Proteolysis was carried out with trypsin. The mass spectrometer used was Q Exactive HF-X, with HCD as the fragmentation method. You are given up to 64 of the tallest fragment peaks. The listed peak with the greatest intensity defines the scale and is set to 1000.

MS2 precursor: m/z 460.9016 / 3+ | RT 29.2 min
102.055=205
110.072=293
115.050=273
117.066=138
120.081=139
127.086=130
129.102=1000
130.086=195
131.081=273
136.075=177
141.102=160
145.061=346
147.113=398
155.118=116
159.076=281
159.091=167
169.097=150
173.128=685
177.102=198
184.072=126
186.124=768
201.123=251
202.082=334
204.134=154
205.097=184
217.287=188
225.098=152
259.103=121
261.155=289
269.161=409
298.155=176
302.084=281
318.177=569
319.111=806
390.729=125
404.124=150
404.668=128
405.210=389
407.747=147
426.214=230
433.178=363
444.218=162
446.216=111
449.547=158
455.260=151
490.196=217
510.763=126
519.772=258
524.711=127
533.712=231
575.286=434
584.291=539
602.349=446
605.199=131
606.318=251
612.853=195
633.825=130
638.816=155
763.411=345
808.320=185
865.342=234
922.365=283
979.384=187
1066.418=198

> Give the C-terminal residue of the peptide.
Lysine, i.e. K.

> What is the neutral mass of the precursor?
1379.683 Da, i.e. (m/z − 1.00728) × 3.

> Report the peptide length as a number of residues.
10 residues long.

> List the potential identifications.
NVEEEYRKWK
Reliability: secure, 99%

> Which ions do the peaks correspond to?
147.113 y1+ +K; 390.729 y5++; 519.772 y7++ +EE; 584.291 y8++ +E; 633.825 y9++ +V; 129.102 y1-H2O+; 130.086 y1-NH3+; 510.763 y7-H2O++; 575.286 y8-H2O++; 186.124 a2+; 102.055 imm(E); 136.075 imm(Y); 159.091 imm(W)

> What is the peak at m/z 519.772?
The peak at m/z 519.772 is y7++: the last 7 residues (EEYRKWK), charge 2+.

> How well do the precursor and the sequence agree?
That is an error of -0.3 ppm, since the calculated m/z is 460.9017.

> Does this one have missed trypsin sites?
Missed after R7 and K8; count 2.

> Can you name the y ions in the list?
y1, y5, y7, y8 and y9.